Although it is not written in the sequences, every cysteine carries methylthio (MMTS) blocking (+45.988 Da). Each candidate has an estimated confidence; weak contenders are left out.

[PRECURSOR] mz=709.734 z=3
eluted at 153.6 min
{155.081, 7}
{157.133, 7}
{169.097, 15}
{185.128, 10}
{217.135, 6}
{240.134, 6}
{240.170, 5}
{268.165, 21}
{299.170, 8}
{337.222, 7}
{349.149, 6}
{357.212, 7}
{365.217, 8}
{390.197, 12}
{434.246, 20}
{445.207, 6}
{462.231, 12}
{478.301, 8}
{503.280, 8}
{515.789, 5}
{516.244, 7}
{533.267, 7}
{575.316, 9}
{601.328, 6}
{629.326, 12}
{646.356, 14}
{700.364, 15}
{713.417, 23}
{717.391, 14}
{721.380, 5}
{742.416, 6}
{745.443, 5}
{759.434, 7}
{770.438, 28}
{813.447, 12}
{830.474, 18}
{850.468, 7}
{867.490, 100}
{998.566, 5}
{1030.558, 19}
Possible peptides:
#1 IANYIALAPAVYPGPLLNEK [high, 99%]
Modified residues: none
Formula: C101H159N23O27
Bond coverage: 14 of 19
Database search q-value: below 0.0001
Organism: Saccharomyces cerevisiae
Stretches of unproven order: I1-A2, P9-A10, P15-L16, N18-K20
Ions assigned: 155.08 [int(PG)], 157.13 [a2], 169.10 [int(AP)], 185.13 [b2], 240.13 [int(APA)], 268.17 [int(PAV)], 299.17 [b3], 349.15 [int(ANY)], 357.21 [y6++], 365.22 [int(PGPL)], 390.20 [y3], 434.25 [y8++], 445.21 [b4-NH3], 462.23 [b4], 478.30 [int(PGPLL)], 503.28 [y4], 575.32 [b5], 629.33 [b6-NH3], 646.36 [b6], 713.42 [y6], 742.42 [b7-NH3], 759.43 [b7], 770.44 [y7], 813.45 [b8-NH3], 830.47 [b8], 850.47 [y8-NH3], 867.49 [y8], 998.57 [b10], 1030.56 [y9]

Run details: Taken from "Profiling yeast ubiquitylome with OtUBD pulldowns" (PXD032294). Organism(s): Saccharomyces cerevisiae. Sample details: material: whole cell lysate, affinity pulldown eluate; medium: YPD; time: mid-exponential phase. Protease used: trypsin. Note that the instrument was Q Exactive.